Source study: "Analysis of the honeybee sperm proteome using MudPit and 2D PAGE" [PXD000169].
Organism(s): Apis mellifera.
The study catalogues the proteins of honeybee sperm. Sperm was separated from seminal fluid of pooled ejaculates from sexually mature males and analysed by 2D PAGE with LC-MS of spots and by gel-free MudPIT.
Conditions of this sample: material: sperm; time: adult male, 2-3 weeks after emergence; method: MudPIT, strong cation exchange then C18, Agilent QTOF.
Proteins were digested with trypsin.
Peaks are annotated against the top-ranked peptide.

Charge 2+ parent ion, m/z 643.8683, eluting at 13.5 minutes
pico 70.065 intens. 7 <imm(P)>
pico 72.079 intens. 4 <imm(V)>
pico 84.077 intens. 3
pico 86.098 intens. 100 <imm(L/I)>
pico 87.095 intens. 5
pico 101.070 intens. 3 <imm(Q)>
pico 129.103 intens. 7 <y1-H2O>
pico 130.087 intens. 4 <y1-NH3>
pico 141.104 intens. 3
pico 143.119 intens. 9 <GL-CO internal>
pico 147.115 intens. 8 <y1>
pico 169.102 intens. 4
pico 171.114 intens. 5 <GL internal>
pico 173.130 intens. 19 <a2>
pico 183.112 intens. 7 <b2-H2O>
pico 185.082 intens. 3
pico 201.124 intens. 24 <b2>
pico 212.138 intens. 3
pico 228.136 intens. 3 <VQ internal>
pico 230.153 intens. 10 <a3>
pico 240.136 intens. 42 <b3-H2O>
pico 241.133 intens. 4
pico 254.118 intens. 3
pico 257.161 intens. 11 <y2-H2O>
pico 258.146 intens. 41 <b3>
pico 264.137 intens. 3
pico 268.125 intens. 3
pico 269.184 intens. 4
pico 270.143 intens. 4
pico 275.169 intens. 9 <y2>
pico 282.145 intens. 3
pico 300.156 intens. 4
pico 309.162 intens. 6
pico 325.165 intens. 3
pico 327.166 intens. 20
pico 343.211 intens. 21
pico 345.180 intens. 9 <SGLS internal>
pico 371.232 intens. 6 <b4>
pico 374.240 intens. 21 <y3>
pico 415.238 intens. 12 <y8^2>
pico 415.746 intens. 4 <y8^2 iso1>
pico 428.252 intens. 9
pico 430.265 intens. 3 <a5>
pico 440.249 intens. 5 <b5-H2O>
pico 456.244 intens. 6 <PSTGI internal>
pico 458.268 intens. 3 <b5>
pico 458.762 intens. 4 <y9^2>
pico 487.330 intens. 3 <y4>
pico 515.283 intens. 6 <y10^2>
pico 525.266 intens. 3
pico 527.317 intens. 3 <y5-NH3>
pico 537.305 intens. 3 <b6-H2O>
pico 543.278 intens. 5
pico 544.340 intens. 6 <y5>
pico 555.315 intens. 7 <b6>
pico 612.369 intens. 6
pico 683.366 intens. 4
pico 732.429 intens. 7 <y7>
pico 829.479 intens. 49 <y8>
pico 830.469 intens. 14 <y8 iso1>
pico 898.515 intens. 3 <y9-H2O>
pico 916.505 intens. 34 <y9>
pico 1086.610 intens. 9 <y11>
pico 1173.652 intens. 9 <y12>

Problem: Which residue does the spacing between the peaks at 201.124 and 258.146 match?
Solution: The distance between the peaks is 57.022, which fits the residue mass of glycine (G), 57.021.

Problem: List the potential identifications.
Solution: ISGLSPSTGIVQK (prob. 0.99)

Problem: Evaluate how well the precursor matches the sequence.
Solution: Using the theoretical m/z of 643.8694, one obtains an error of -1.6 ppm.